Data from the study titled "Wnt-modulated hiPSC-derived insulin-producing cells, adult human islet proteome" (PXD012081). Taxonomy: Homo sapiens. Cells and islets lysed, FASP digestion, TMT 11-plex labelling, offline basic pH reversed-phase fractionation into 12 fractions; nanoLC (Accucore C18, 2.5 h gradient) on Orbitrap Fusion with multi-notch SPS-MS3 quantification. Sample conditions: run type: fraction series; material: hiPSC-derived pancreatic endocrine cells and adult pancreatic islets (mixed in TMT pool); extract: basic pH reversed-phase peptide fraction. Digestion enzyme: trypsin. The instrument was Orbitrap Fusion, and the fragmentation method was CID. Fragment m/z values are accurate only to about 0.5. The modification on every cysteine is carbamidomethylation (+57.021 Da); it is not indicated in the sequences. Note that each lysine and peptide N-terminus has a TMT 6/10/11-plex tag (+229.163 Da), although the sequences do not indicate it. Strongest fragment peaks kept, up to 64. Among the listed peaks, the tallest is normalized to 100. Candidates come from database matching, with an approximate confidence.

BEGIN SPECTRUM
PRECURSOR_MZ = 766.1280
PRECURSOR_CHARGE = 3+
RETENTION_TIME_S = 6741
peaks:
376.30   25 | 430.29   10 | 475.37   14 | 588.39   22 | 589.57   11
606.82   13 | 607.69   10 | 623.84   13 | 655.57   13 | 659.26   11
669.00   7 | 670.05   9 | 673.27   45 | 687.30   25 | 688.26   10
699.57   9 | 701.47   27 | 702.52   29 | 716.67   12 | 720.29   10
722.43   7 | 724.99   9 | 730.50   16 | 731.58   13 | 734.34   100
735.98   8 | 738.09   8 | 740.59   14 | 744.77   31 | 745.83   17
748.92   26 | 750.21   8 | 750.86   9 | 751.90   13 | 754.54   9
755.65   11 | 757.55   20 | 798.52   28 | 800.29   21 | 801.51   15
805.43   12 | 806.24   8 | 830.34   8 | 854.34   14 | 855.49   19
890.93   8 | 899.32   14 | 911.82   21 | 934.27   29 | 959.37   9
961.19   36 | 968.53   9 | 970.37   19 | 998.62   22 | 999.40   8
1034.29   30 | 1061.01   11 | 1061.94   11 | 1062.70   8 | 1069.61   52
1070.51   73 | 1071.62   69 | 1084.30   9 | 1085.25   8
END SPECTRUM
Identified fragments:
y_1 376.30
b_2 430.29
y_2 475.37
y_3 or b_4 588.39
y_8++ 606.82
b_5 687.30
b_5 iso1 688.26
y_10++ 699.57
y_4 701.47
b_12++ 734.34
y_11++ 748.92
b_13++ 798.52
b_6 800.29
y_12++ 805.43
y_5 830.34
y_14++ 890.93
b_7 899.32
b_15++ 911.82
y_15++ 934.27
y_6 959.37
b_16++ 961.19
y_16++ 998.62
First choice: AESAVIVANPREEIIVK
Match confidence: 99%
Mods: only the fixed ones; Precursor mass error: +2.3 ppm; Matched intensity: 40%; Protein match: Reticulon-4 (RTN4, Q9NQC3); Precursor neutral mass: 2295.362 Da; Residues whose order the peaks leave open: A4-V5, A8-N9, P10-R11